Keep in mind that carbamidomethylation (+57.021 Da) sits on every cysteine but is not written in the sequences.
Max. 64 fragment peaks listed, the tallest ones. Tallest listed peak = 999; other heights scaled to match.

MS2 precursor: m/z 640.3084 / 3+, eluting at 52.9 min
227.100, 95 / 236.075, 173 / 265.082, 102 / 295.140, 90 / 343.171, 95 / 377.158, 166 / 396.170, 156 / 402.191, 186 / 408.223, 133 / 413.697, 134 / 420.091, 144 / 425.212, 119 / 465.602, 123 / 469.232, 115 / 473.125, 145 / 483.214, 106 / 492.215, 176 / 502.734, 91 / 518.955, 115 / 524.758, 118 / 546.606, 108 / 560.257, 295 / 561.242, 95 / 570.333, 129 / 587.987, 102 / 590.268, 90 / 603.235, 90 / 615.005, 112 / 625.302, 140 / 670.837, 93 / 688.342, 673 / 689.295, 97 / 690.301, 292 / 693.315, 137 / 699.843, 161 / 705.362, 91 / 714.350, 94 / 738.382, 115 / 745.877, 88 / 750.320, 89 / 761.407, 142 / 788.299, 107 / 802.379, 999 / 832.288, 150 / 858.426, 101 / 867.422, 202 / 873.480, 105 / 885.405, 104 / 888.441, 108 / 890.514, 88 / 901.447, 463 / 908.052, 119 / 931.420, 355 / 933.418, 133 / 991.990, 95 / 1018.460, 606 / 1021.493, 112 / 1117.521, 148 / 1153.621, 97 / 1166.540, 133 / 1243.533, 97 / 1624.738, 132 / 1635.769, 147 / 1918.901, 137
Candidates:
#1 HEQPPVNVSELETM[+15.9949]HR (confidence 99%)
Precursor error: +1.6 ppm | Intensity explained: 48% | Backbone bonds with an ion: 9 of 15 | From protein: Periplasmic protein CpxP (cpxP, P0AE85) | Protein positions: 68-83 | Precursor neutral mass: 1917.903 Da
Assigned peaks:
y4+: 560.257
y5+: 689.295
y7+: 931.420
y8+: 1018.460
y12++: 714.350
b4+: 492.215
b5++: 295.140
b6+: 688.342
b7+: 802.379
b8+: 901.447
b10+: 1117.521
y5-CH4SO+: 625.302
y6-CH4SO+: 738.382
y7-CH4SO+: 867.422
y14-NH3+: 1635.769
b3-H2O+: 377.158
precursor+: 1918.901
int. PPVN: 408.223

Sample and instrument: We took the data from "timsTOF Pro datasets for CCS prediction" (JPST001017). The sample was sourced from Escherichia coli. Recorded for this sample: run type: fraction series; extract: tryptic digest, SCX StageTip fractionation; fraction: SCX fraction 1. The digest was prepared with trypsin. Recorded on timsTOF Pro.